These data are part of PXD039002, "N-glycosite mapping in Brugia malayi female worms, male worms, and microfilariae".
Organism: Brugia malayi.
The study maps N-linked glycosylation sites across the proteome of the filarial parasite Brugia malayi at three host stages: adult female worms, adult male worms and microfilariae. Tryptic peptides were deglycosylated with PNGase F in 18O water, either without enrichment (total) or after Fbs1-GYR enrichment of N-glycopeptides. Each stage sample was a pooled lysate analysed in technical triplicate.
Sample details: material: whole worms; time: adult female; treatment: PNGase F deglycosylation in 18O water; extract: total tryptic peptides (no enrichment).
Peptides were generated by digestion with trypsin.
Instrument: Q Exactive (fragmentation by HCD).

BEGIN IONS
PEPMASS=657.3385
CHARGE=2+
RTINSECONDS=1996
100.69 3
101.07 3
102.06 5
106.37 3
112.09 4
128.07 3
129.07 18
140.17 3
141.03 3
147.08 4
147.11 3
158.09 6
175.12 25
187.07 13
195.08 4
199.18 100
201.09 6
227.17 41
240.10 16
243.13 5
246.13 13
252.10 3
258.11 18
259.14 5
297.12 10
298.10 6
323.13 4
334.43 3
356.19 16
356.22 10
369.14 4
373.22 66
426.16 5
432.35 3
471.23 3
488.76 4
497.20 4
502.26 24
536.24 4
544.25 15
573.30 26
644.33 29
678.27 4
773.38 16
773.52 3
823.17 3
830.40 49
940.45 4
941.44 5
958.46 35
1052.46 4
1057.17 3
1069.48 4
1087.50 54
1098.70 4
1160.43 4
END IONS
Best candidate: IIEQGEAAEPTR
Probability: 99%
Other contenders: none close
Elemental formula: C55H92N16O21
Calculated mass: 1312.6623 Da
Precursor error: +0.1 ppm
Intensity explained: 81%
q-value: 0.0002
Peak labels: [(199.18, "a2+"), (373.22, "y3+"), (1087.50, "y10+"), (830.40, "y8+"), (227.17, "b2+"), (958.46, "y9+"), (644.33, "y6+"), (573.30, "y5+"), (175.12, "y1+"), (502.26, "y4+"), (258.11, "int(EQ)"), (773.38, "y7+"), (356.19, "y3-NH3+"), (240.10, "int(EQ-H2O)"), (544.25, "y10++"), (187.07, "int(GE)"), (356.22, "b3+"), (201.09, "int(EA)"), (158.09, "y1-NH3+"), (243.13, "int(IE)"), (259.14, "y2-NH3+"), (102.06, "E immonium"), (1069.48, "y10-H2O+"), (940.45, "y9-H2O+"), (112.09, "R-NH3 immonium"), (101.07, "Q immonium")]